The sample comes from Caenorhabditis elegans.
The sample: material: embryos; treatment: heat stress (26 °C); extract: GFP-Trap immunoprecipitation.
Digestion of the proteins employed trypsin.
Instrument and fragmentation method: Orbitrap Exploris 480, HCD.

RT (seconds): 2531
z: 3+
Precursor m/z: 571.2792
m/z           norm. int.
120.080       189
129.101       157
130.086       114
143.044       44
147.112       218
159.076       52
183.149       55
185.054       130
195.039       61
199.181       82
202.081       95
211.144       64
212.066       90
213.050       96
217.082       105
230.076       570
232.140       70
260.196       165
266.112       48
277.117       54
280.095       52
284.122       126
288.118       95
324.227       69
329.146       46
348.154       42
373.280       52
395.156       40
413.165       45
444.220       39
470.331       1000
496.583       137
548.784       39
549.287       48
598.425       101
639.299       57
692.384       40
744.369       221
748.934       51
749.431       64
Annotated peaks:
imm. F	120.080
y1-H2O	129.101
y1-NH3	130.086
y1	147.112
internal PL-CO	183.149
a2	202.081
internal PL	211.144
b2-H2O	212.066
b2-NH3	213.050
internal TD	217.082
b2	230.076
y2	260.196
internal FE	277.117
internal C[Trioxidation]K	280.095
internal TDA	288.118
internal PLL	324.227
b3	329.146
internal AFE	348.154
y3	373.280
b4-NH3	413.165
y4	470.331
y9^2+	548.784
y9^2+ M+1	549.287
y5	598.425
Interpretation: DNVTDAFEAC[Trioxidation]KPLLK, 0.90
Calculated mass: 1710.8135 Da; Mass error: +1.4 ppm; Matched intensity: 74%; Cleavages seen: 8 of 14; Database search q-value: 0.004; Protein match: Guanyl-specific ribonuclease pgl-3 (pgl-3, G5EBV6); Position in protein: 191-205; Species: Caenorhabditis elegans; Order not shown by the fragments: D1-N2, T4-A6, F7-C10